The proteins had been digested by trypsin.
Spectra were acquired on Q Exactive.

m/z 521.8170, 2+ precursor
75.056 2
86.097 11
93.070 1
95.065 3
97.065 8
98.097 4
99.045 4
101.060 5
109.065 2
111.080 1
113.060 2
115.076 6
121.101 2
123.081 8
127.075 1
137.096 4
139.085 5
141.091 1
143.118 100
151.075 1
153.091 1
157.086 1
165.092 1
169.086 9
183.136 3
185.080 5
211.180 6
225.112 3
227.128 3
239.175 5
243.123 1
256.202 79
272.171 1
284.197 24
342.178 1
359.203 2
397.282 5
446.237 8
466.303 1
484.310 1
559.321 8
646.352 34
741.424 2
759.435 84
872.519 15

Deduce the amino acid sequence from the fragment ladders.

With a charge of 2+, the precursor at m/z 521.8170 amounts to 1041.619 Da as a neutral molecule.

From the C-terminus, the y series, with water plus one proton (19.018) as its origin:
y2 272.171: +253.153 = a gap that could be P + R
y3 359.203: +87.032 = S
y4 446.237: +87.034 = S
y5 559.321: +113.084 = L/I
y6 646.352: +87.031 = S
y7 759.435: +113.083 = L/I
y8 872.519: +113.084 = L/I
Last y ion to MH+: 170.11 = L/I with the terminal +57.02

From the N-terminus, the b series, with one proton (1.007) as its origin:
b 284.197: +283.190 = an unassigned stretch
b 397.282: +113.085 = L/I
b 484.310: +87.028 = S

Together the steps give [+57.0215]-LLLSLSS[gap 253.153], with each open stretch written as its mass. Each L may be isoleucine.

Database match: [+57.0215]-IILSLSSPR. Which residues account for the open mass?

253.153 = PR (calculated 253.154)
Its calculated mass is 1041.618 Da, and the precursor gives 1041.619.

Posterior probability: 0.85
Marked peaks:
mz,ion
86.097,imm(L/I)
143.118,a1
256.202,a2
272.171,y2
284.197,b2
342.178,y3-NH3
359.203,y3
397.282,b3
446.237,y4
466.303,b4-H2O
484.310,b4
559.321,y5
646.352,y6
741.424,y7-H2O
759.435,y7
872.519,y8